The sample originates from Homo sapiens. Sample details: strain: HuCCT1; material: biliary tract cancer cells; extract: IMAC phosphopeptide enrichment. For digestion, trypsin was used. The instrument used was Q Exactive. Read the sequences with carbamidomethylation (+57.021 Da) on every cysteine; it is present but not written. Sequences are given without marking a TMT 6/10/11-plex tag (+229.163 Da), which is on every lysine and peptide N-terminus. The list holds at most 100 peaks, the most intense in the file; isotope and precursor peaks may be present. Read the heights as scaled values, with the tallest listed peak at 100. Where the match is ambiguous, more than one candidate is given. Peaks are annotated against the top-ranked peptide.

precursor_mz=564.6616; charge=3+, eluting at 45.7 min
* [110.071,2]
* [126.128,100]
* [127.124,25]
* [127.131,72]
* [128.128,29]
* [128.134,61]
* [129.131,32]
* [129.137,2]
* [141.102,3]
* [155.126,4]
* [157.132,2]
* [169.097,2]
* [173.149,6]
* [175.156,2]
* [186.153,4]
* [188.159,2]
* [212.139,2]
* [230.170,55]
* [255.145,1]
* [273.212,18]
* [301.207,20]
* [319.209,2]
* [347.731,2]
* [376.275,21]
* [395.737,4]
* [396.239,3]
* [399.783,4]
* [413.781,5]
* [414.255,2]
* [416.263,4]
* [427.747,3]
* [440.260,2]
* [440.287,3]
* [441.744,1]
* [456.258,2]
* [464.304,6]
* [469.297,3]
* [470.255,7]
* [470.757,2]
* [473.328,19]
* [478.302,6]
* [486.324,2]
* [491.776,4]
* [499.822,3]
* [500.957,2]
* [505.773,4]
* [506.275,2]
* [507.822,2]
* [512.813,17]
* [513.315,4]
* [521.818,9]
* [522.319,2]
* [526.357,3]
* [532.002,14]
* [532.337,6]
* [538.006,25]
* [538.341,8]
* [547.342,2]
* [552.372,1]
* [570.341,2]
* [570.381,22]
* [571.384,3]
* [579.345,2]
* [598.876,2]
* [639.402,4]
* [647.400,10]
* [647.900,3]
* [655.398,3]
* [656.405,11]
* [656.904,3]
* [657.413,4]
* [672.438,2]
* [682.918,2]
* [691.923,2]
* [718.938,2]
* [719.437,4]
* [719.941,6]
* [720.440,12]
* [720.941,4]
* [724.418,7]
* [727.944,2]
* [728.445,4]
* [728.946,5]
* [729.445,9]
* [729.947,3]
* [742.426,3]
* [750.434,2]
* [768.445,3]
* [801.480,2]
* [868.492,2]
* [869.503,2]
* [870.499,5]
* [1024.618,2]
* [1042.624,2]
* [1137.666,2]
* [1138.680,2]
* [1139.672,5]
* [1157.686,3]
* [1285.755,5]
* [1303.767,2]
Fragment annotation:
mz,ion
376.28,y1 +K
473.33,y2 +P
570.38,y3 +P
301.21,b1 +A
469.30,b3 +PA
413.78,b4++ +K
478.30,b5++ +E
552.37,y3-H2O
639.40,y4-H3PO4
768.45,y5-H3PO4
598.88,y7-H3PO4++
647.40,y8-H3PO4++
1024.62,b6-H3PO4
512.81,b6-H3PO4++
273.21,a1
532.00,p-H3PO4+++
526.36,int. PAK
655.40,int. PAKE
230.17,intact tag
126.13,reporter ion
127.12,reporter ion
127.13,reporter ion
128.13,reporter ion
128.13,reporter ion
129.13,reporter ion
129.14,reporter ion
513.32,b6-H3PO4++ M+1
532.34,p-H3PO4+++ M+1
571.38,y3 M+1
647.90,y8-H3PO4++ M+1
Rank 1: APAKES[Phospho]PPK
Chance of being right: 99%
Formula: C65[13C]12H130N14[15N]3O22P | Theoretical neutral mass: 1690.9628 Da | Error: +0.1 ppm | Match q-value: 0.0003 | Taxon: Homo sapiens | Residues the ladder does not order: P2-A3